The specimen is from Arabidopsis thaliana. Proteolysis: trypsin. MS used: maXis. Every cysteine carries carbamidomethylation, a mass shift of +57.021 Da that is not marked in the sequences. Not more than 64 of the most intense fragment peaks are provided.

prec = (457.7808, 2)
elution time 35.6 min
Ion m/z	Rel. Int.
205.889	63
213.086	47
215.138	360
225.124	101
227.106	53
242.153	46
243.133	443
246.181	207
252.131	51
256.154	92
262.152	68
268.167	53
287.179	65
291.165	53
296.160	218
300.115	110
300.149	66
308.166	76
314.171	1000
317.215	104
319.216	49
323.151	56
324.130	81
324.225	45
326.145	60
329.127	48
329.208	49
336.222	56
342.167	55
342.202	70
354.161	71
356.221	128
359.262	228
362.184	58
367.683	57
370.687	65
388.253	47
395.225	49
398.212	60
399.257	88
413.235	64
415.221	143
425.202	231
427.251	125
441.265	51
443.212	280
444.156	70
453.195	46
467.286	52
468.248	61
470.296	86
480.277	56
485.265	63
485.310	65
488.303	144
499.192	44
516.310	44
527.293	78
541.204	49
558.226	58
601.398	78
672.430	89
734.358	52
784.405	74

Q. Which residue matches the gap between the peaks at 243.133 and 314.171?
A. Gap: 71.038 | Match: alanine (A) | Residue mass: 71.037

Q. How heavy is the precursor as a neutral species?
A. Result 913.547 Da; calc: (m/z − 1.00728) × 2.

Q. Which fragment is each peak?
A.
b3 314.17
b2 243.13
a2 215.14
int. EALE 443.21
y3 359.26
b3-18 296.16
y2 246.18
y4 488.30
b4 427.25
b2-18 225.12
y6 672.43
a4 399.26
y4-18 470.30
y5 601.40
int. EIV 342.20

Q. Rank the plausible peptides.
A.
1. LEALEIVK, probability 99%

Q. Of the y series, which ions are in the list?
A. y2, y3, y4, y5 and y6.

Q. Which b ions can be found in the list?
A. b2, b3 and b4.

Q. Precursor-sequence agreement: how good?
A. Calculated m/z 457.7815 implies an error of -1.5 ppm.